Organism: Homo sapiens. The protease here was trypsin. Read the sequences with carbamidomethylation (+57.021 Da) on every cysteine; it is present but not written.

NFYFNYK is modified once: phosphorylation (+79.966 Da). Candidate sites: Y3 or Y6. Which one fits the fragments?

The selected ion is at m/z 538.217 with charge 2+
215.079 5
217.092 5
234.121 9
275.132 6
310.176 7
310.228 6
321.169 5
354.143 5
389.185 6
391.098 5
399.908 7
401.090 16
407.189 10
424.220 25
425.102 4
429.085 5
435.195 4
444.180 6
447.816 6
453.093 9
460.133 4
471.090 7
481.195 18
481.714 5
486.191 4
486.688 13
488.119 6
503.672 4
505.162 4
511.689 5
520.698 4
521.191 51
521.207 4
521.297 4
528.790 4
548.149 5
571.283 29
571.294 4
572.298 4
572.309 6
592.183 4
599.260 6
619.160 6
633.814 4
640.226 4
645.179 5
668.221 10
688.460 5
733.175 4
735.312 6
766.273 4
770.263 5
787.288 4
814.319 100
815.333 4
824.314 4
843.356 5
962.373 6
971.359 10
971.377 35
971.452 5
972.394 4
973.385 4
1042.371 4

A modification at Y3 accounts for y2 at 310.176, y3 at 424.220 and y4 at 571.283, whereas one at Y6 does not. Y3 carries the modification: NFY[+79.9663]FNYK.

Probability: 99%
Matched peaks:
m/z 234.121: a2
m/z 310.176: y2
m/z 407.189: y3-NH3
m/z 424.220: y3
m/z 481.195: y6^2+
m/z 488.119: b3-NH3
m/z 571.283: y4
m/z 766.273: b5
m/z 814.319: y5